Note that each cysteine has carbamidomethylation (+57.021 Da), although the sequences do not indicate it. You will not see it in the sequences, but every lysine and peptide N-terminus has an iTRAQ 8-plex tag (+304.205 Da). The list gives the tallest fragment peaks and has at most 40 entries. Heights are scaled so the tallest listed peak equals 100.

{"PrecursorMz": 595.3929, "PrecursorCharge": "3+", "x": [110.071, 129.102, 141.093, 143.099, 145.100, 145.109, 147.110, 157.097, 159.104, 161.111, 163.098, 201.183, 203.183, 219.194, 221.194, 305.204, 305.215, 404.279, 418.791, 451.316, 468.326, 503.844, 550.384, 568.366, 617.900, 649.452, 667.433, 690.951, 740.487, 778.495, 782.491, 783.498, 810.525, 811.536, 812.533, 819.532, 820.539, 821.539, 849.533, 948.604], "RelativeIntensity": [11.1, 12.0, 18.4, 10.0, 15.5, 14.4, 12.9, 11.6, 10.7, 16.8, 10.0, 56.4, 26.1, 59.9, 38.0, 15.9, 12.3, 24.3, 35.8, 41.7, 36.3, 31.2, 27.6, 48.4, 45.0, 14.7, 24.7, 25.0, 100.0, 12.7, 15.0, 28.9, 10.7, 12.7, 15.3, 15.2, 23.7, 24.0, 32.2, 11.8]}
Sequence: VKVAEVVK
Probability: 0.99
Could also be: n/a
Mods: only the fixed ones
Error: -7.3 ppm
Precursor neutral mass: 1783.157 Da
Residues the ladder does not order: none
Fragment assignments: 451.32 y(1); 550.38 y(2); 649.45 y(3); 778.50 y(4); 849.53 y(5); 948.60 y(6); 690.95 y(7) 2+; 404.28 b(1); 418.79 b(2) 2+; 468.33 b(3) 2+; 503.84 b(4) 2+; 568.37 b(5) 2+; 617.90 b(6) 2+; 667.43 b(7) 2+; 305.22 intact tag

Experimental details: Source organism: Phaeodactylum tricornutum. Experimental condition: material: cells; fraction: fraction 4. Measured on LTQ Orbitrap Velos.